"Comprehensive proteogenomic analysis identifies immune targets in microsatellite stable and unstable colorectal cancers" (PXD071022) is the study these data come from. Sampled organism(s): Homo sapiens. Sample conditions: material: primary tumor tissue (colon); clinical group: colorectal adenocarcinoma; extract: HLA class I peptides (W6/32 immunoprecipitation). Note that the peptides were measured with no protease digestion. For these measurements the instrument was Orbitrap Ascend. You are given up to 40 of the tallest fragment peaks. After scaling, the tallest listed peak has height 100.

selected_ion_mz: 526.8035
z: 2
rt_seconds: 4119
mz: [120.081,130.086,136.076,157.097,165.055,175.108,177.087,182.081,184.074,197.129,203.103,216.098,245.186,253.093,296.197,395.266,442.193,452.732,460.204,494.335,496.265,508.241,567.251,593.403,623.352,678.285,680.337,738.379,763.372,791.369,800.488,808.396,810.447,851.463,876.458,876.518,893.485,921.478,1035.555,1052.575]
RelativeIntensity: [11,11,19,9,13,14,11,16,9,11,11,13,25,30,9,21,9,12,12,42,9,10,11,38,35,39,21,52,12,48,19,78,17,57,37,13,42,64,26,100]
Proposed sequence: VPVVVVPEGSA [very high]
Elemental formula: C48H81N11O15
Calculated mass: 1051.5914 Da
Bonds covered: 6 of 10
Organism: Homo sapiens
Precursor neutral mass: 1051.592 Da
Residues the ladder does not order: V1-P2, P7-G9, S10-A11
Peak identities: 177.087 -> y2; 460.204 -> y5; 197.129 -> b2; 296.197 -> b3; 395.266 -> b4; 494.335 -> b5; 593.403 -> b6; 876.518 -> b9; 216.098 -> y3-H2O; 442.193 -> y5-H2O
Probable second peptide in the scan: DHDKALQLL, charge 2, m/z 526.79; its peaks: 245.186 -> y2; 253.093 -> b2; 567.251 -> b5; 680.337 -> b6; 800.488 -> y7; 808.396 -> b7; 921.478 -> b8